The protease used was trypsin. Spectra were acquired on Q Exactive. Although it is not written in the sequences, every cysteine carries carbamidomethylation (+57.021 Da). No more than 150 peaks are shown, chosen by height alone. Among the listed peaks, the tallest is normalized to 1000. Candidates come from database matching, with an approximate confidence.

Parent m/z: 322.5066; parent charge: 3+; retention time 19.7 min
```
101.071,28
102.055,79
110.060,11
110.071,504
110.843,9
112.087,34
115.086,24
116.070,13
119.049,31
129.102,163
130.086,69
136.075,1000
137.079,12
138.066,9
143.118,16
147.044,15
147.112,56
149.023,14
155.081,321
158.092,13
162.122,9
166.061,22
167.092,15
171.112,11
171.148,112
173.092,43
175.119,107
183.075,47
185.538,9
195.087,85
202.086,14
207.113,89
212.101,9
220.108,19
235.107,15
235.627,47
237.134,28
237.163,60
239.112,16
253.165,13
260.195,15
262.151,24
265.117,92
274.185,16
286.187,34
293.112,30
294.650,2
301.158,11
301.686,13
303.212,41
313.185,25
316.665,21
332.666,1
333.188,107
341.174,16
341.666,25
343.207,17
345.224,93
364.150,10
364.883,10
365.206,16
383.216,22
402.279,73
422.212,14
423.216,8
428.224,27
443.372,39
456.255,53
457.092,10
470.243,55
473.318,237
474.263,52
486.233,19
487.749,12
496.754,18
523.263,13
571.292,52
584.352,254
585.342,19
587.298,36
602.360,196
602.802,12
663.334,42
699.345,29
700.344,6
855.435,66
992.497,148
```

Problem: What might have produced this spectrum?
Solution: EAYEAVRK (confident)

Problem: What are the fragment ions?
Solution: 147.11 [y1+], 303.21 [y2+], 402.28 [y3+], 473.32 [y4+], 237.16 [y4++], 602.36 [y5+], 301.69 [y5++], 383.22 [y6++], 364.15 [b3+], 129.10 [y1-H2O+], 130.09 [y1-NH3+], 286.19 [y2-NH3+], 584.35 [y5-H2O+], 183.08 [b2-H2O+], 102.06 [a1+], 173.09 [a2+], 143.12 [internal AV-CO], 171.11 [internal AV], 207.11 [internal AY-CO], 235.11 [internal AY], 265.12 [internal YE-CO], 293.11 [internal YE], 456.26 [internal EAVR], 112.09 [R-NH3 immonium], 136.08 [Y immonium], 137.08 [Y immonium iso1]